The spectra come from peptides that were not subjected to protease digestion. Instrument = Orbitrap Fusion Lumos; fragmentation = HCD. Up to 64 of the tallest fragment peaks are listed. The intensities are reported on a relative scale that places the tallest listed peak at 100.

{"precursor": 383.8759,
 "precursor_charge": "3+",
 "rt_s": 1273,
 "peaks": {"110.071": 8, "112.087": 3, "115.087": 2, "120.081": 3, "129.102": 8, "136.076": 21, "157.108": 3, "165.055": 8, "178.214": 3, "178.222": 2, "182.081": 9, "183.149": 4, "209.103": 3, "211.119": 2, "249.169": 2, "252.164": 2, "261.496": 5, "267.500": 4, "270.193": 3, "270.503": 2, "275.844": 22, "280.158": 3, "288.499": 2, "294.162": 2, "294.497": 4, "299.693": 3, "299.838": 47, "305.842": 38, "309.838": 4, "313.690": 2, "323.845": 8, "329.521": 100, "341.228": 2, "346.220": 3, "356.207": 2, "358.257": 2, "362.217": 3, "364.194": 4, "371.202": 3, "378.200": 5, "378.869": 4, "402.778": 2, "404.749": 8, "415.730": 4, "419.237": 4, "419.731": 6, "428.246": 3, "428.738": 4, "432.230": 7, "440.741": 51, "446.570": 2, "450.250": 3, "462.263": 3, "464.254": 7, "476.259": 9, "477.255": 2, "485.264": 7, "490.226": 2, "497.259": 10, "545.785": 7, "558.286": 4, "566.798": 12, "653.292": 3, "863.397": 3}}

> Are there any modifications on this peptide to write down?
No modification to report.

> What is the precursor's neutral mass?
It comes to 1148.606 Da, via (m/z − 1.00728) × 3.

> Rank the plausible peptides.
RLARERDAY (99%)

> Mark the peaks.
440.741	b7-NH3^2
136.076	immonium Y
497.259	y8^2
476.259	b8-NH3^2
182.081	y1
378.200	prec-NH3^3
653.292	y5
112.087	immonium R-NH3
863.397	y7-NH3
270.193	b2
249.169	b4^2
341.228	b3
313.690	b5^2

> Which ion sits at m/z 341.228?
Assignment for m/z 341.228: b3, i.e. the first 3 residues (RLA), charge 1+.

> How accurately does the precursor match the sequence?
The calculated m/z is 383.8756, so the error is +0.7 ppm.

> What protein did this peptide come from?
Transcription factor MafB (MAFB, Q9Y5Q3), residues 286 to 294.